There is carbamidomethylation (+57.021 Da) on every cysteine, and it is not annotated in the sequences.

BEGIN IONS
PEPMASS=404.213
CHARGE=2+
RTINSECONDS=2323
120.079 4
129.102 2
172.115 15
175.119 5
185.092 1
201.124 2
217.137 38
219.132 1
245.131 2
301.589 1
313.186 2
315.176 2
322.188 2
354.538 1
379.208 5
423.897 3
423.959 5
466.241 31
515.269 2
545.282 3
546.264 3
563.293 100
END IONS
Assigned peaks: y1+ +R (175.119), y2+ +F (322.188), y3+ +G (379.208), y4+ +S (466.241), y5+ +P (563.293), b2+ +ML (245.131), y5-H2O+ (545.282), y5-NH3+ (546.264), a2+ (217.137), PS internal (185.092), imm(F) (120.079)
Peptide call: MLPSGFR, almost certain, 99%
Mods: none | Explained intensity: 84% | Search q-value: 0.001 | Measured neutral mass: 806.411 Da | Termini: one end was not made by the enzyme | Residues whose order the peaks leave open: M1-L2

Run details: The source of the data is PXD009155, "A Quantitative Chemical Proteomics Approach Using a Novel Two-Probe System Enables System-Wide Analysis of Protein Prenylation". Organisms in this study: Homo sapiens and Mus musculus. Digest: trypsin. Note that the instrument was Q Exactive.